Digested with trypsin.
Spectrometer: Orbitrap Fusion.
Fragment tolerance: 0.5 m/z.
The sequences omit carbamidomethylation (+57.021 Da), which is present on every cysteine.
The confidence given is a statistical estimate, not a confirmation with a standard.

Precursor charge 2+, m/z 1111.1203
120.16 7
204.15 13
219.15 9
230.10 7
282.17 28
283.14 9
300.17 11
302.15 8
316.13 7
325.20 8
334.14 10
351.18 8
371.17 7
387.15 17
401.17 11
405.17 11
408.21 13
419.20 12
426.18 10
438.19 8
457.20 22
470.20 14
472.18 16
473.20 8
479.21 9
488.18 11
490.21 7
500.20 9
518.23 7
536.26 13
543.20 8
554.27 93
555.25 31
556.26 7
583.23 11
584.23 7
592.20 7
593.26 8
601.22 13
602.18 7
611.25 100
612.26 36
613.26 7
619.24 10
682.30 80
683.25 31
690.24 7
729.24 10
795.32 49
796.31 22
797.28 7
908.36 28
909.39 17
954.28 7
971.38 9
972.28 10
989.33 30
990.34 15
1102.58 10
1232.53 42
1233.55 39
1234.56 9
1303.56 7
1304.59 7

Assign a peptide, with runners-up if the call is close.
LSVFATQGNAPNIIIAGPPGVGK
ID confidence: 99%

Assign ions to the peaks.
imm(F) 120.16
y2+ 204.15
b3-H2O+ 282.17
b3+ 300.17
a4+ 419.20
y5+ 457.20
a5+ 490.21
b5-H2O+ 500.20
b5+ 518.23
y6-H2O+ 536.26
y6+ 554.27
y6+ isotope 555.25
y7-H2O+ 593.26
b6-H2O+ 601.22
b6-H2O+ isotope 602.18
y7+ 611.25
y7+ isotope 612.26
b6+ 619.24
y8+ 682.30
y8+ isotope 683.25
b7-H2O+ 729.24
y9+ 795.32
y9+ isotope 796.31
y10+ 908.36
y10+ isotope 909.39
b10-H2O+ 971.38
b10-NH3+ 972.28
b10+ 989.33
b10+ isotope 990.34
y13+ 1232.53
y13+ isotope 1233.55
y14+ 1303.56

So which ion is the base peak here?
Peak at m/z 611.25, assigned y7+: the last 7 residues (GPPGVGK), charge 1+.